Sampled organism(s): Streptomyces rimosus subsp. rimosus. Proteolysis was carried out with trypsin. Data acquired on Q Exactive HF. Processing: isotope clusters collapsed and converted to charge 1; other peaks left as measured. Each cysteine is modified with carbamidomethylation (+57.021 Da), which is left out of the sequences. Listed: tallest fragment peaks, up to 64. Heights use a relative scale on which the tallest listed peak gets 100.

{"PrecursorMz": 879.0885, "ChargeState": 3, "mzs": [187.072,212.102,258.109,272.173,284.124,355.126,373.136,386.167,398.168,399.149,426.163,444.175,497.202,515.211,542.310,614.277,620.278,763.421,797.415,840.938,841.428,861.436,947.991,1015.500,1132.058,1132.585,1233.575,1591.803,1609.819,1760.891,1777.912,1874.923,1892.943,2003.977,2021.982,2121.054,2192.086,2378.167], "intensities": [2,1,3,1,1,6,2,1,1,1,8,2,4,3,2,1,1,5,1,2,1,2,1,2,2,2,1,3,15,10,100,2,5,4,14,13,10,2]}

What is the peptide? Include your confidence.
EGADAAVEDPAPGGIGVNHDTSFRPR, 99%

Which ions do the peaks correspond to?
| m/z | ion |
|---|---|
| 272.173 | y2 +PR |
| 763.421 | y6 |
| 1015.500 | y8 +HD |
| 1609.819 | y15 |
| 840.938 | y16²⁺ +A |
| 1777.912 | y17 +P |
| 1892.943 | y18 +D |
| 2021.982 | y19 +E |
| 2121.054 | y20 +V |
| 2192.086 | y21 +A |
| 1132.058 | y22²⁺ +A |
| 2378.167 | y23 +D |
| 187.072 | b2 +EG |
| 258.109 | b3 +A |
| 373.136 | b4 +D |
| 444.175 | b5 +A |
| 515.211 | b6 +A |
| 614.277 | b7 +V |
| 1591.803 | y15-H2O |
| 1760.891 | y17-NH3 |
| 1874.923 | y18-H2O |
| 2003.977 | y19-H2O |
| 355.126 | b4-H2O |
| 426.163 | b5-H2O |
| 497.202 | b6-H2O |
| 212.102 | internal PGG |
| 284.124 | internal DPA |